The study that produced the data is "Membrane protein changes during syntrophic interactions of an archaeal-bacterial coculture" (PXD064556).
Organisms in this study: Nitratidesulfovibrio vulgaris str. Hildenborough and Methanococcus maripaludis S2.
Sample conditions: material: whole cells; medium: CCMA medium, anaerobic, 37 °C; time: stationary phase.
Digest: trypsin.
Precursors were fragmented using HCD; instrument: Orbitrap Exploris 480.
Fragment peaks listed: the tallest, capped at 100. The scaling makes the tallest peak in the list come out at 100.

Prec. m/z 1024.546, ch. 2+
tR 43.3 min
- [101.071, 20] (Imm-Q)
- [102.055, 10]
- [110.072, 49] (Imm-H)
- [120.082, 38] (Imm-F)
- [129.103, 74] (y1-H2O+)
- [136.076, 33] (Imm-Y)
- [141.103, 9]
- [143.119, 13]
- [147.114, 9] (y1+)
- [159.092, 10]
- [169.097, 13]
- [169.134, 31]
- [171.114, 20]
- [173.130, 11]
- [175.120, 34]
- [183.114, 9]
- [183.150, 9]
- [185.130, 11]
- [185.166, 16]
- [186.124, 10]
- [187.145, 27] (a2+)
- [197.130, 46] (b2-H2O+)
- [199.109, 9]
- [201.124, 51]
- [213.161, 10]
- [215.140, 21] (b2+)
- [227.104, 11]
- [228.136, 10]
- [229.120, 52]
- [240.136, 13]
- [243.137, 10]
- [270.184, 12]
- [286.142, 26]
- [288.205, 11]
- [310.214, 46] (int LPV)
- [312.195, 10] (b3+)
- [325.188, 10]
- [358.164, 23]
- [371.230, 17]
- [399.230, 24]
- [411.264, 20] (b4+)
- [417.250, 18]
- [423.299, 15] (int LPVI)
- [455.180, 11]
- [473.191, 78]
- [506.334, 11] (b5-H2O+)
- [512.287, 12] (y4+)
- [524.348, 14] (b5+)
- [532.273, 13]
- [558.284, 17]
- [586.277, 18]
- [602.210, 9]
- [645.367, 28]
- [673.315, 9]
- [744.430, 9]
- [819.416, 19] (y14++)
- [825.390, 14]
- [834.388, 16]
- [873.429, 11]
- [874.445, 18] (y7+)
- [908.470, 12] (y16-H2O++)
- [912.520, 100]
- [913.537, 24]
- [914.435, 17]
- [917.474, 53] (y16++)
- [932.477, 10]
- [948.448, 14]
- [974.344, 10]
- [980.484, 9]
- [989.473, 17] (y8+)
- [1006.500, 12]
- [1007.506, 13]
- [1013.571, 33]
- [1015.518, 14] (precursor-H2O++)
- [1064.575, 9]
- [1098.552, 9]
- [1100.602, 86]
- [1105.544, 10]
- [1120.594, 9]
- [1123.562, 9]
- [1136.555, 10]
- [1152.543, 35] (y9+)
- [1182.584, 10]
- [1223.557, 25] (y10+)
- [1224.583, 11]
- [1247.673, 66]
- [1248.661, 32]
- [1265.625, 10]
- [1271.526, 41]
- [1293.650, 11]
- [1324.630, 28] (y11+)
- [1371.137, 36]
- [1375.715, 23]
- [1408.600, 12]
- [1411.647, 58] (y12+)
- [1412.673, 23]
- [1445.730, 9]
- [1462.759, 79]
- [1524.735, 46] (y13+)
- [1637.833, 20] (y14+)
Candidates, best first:
  TLPVILSTAYDSFQHDLK, probability 99%
Modified residues: none
Share of listed intensity explained: 35%
Bonds covered: 12 of 17
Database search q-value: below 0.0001
Taxon: Nitratidesulfovibrio vulgaris
Precursor neutral mass: 2047.077 Da
Order taken from the database: T1-L2, S12-Q14, H15-L17
Probably co-isolated: DLEDISQFSTPAVLDEIR (2+), giving 175.120 (y1+), 229.120 (b2+), 288.205 (y2+), 358.164 (b3+), 417.250 (y3+), 473.191 (b4+), 532.273 (y4+), 586.277 (b5+), 744.430 (y6+), 912.520 (y8+), 1013.571 (y9+), 1100.602 (y10+), 1247.673 (y11+), 1462.759 (y13+)